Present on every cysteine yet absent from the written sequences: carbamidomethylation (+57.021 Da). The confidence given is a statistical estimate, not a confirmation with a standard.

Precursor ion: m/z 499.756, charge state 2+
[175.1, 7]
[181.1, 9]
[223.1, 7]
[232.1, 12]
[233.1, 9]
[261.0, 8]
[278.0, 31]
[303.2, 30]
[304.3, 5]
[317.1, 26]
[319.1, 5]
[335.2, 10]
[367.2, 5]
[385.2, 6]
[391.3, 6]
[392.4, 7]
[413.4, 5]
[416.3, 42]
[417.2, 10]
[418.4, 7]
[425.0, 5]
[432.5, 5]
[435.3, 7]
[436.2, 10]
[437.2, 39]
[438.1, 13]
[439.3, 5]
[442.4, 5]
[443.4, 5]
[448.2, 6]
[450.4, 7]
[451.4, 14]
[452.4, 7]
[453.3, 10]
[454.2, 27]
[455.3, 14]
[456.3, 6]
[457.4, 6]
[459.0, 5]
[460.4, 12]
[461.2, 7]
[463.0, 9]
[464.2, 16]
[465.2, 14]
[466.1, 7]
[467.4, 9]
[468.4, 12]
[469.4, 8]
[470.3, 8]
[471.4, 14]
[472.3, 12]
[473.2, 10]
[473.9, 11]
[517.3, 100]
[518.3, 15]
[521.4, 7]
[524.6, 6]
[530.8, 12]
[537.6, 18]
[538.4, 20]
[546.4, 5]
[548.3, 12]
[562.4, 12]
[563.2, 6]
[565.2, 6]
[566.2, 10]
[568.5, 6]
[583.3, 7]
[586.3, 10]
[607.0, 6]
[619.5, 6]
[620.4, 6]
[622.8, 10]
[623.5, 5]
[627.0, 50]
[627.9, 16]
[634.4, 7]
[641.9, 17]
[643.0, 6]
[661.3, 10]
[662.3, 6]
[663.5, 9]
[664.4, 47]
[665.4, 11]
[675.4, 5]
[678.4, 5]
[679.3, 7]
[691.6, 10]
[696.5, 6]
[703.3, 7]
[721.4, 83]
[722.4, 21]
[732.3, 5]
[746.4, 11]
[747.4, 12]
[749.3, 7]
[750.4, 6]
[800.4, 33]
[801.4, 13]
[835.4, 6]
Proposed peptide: YNGFTLAGR (prob. 99%)
PTMs: none | Elemental formula: C45H67N13O13 | Calculated mass: 997.4981 Da | Bond coverage: 8 of 8 | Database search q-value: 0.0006 | Order taken from the database: none
Ions assigned: {"175.1": "y1", "232.1": "y2", "261.0": "b2-17", "278.0": "b2", "303.2": "y3", "317.1": "b3-18", "335.2": "b3", "416.3": "y4", "417.2": "y4 iso1", "454.2": "a4", "464.2": "b4-18", "517.3": "y5", "518.3": "y5 iso1", "565.2": "b5-18", "566.2": "b5-17", "583.3": "b5", "664.4": "y6", "665.4": "y6 iso1", "679.3": "b6-17", "703.3": "y7-18", "721.4": "y7", "722.4": "y7 iso1", "749.3": "b7-18", "835.4": "y8"}

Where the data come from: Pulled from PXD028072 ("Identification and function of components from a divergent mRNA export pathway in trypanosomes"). organism=Trypanosoma cruzi Dm28c. Sample details: strain: Dm28c; treatment: pull-down bait TcSub2. For digestion, trypsin was used. The measurements were made on LTQ Orbitrap XL ETD. Fragment tolerance: 0.5 m/z.